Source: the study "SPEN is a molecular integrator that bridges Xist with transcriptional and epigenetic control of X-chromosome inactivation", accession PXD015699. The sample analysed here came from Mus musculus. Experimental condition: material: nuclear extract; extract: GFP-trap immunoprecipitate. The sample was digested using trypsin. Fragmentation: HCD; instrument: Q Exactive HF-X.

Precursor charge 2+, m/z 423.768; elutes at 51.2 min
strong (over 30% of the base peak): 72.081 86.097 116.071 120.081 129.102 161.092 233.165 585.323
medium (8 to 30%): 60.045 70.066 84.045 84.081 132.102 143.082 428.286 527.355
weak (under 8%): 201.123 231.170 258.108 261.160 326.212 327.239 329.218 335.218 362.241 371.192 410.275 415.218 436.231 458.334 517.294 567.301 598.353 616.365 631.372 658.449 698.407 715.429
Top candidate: STSLKVVL 99%
Matched intensity: 50%
Backbone bonds with an ion: 5 of 7
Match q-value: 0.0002
Order not shown by the fragments: S1-T2, S3-L4
Ion assignments: 60.045 is a1, 72.081 is Imm-V, 84.081 is Imm-K-NH3, 86.097 is Imm-L/I, 132.102 is y1, 161.092 is a2, 201.123 is SL internal, 231.170 is y2, 258.108 is b3-H2O, 327.239 is KVV internal, 329.218 is SLK internal, 371.192 is b4-H2O, 428.286 is SLKV internal, 458.334 is y4, 517.294 is b5, 598.353 is b6-H2O, 616.365 is b6, 658.449 is y6, 698.407 is b7-NH3, 715.429 is b7